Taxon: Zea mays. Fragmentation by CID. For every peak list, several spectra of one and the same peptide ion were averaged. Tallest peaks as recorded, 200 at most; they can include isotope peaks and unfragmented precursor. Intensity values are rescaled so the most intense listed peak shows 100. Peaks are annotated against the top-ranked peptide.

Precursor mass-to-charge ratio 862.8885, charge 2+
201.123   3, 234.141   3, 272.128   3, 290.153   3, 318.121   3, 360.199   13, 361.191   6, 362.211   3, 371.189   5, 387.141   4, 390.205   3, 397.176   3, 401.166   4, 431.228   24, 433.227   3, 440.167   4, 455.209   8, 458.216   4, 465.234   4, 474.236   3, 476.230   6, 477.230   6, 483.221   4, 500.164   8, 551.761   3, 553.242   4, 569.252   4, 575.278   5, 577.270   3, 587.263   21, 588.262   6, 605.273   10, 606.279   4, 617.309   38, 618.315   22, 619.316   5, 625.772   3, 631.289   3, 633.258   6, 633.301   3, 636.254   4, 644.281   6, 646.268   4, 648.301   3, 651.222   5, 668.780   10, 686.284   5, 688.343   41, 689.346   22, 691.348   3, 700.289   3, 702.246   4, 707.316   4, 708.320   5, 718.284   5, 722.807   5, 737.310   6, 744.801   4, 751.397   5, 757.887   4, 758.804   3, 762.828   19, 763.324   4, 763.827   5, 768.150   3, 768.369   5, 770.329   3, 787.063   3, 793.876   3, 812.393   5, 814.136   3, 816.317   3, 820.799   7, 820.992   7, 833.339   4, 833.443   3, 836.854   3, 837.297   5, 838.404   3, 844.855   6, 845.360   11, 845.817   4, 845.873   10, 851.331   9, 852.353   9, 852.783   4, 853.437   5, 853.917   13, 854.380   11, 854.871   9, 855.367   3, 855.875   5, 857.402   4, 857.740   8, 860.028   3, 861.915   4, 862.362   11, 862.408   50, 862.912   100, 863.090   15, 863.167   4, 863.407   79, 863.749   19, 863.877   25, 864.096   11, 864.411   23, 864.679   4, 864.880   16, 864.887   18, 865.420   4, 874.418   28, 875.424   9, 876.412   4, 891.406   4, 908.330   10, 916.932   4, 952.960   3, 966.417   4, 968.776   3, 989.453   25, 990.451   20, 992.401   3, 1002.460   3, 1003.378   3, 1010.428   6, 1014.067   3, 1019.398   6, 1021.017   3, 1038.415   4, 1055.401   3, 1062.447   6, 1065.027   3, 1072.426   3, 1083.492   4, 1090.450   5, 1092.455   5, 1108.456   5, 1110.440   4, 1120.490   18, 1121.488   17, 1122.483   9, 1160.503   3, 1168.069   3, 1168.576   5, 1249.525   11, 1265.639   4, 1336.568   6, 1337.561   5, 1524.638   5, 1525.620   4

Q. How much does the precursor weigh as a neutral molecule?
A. M = (m/z − 1.00728) × 2 = 1723.762 Da.

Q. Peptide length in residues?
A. 15 residues.

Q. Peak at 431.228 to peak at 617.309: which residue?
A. The two peaks differ by 186.081; this matches tryptophan (W), residue mass 186.079.

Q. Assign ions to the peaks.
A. y3 = 360.199, y4 = 431.228, y5 = 617.309, y6 = 688.343, y7 = 874.418, y8 = 989.453, y9 = 1120.490, y10 = 1249.525, y11 = 1336.568, y11++ = 668.780, y13 = 1524.638, y13++ = 762.828, b2 = 201.123, b5 = 476.230, b6 = 605.273, b8 = 851.331, b10 = 1108.456, y2-NH3 = 272.128, y7-NH3 = 857.402, b4-H2O = 371.189, b5-H2O = 458.216, b6-H2O = 587.263, b7-H2O = 718.284, b8-H2O = 833.339, b9-H2O = 1019.398, b10-H2O = 1090.450, a6 = 577.270, prec-NH3++ = 854.380, int(TSE) = 318.121, b6-H2O isotope = 588.262, b6 isotope = 606.279, y5 isotope = 618.315, y5 2nd isotope = 619.316, y6 isotope = 689.346, y13++ isotope = 763.324, y13++ 2nd isotope = 763.827, prec-NH3++ isotope = 854.871, prec-NH3++ 2nd isotope = 855.367, prec-NH3++ 3rd isotope = 855.875, y7 isotope = 875.424, y8 isotope = 990.451, y9 isotope = 1121.488, y9 2nd isotope = 1122.483, y11 isotope = 1337.561, y13 isotope = 1525.620

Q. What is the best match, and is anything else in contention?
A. SISTSEMDWAWAANR, firm, 99%

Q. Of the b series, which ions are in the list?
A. b2, b5, b6, b8 and b10.

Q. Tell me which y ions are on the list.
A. y3, y4, y5, y6, y7, y8, y9, y10, y11 and y13.